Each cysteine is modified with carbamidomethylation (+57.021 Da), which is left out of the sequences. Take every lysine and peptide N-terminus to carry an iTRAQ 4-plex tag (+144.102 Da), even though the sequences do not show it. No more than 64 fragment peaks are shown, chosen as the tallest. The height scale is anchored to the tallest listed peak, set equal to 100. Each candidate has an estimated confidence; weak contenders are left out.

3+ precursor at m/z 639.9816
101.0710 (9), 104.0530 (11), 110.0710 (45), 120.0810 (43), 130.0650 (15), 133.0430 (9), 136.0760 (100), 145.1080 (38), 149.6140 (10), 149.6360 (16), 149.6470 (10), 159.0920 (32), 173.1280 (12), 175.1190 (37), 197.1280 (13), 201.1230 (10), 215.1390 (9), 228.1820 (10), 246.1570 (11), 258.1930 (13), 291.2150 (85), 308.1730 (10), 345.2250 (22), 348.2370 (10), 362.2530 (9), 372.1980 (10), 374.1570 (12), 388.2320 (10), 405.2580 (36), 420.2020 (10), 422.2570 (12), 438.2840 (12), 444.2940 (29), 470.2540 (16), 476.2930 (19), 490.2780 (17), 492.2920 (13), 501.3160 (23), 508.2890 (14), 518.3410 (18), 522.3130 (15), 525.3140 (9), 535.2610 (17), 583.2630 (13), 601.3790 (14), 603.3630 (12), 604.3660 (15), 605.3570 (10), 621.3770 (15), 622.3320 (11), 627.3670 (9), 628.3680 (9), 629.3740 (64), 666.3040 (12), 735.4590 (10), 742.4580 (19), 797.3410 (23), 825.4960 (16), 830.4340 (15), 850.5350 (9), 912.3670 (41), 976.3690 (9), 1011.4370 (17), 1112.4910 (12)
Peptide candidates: {"TVVGQITVDM[Oxidation]MYGGMR": "low, 50%", "TVVGQITVDMM[Oxidation]YGGMR": "low, 45%"}
Positional isomers that this scan does not fully resolve.
Measured neutral mass: 1916.923 Da
Interpreted peaks, taking the likeliest candidate: immonium Y = 136.08; b5 = 629.37; y8-CH4SO = 912.37; cleaved tag = 145.11; y1 = 175.12; b3 = 444.29; b4 = 501.32; y7-CH4SO = 797.34; b2 = 345.23; b6 = 742.46; y9-CH4SO = 1011.44; b7-H2O = 825.50; a5 = 601.38; y5 = 583.26; y10-CH4SO = 1112.49; b1 = 246.16; immonium M = 104.05; y4 = 420.20; immonium Q = 101.07; y8 = 976.37

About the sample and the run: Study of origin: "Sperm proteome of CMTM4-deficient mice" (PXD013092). This sample is of Mus musculus origin. Conditions of this sample: material: sperm; itraq mix: Cmtm4 knockout and wild type. Protease used: trypsin. Note that the instrument was Q Exactive.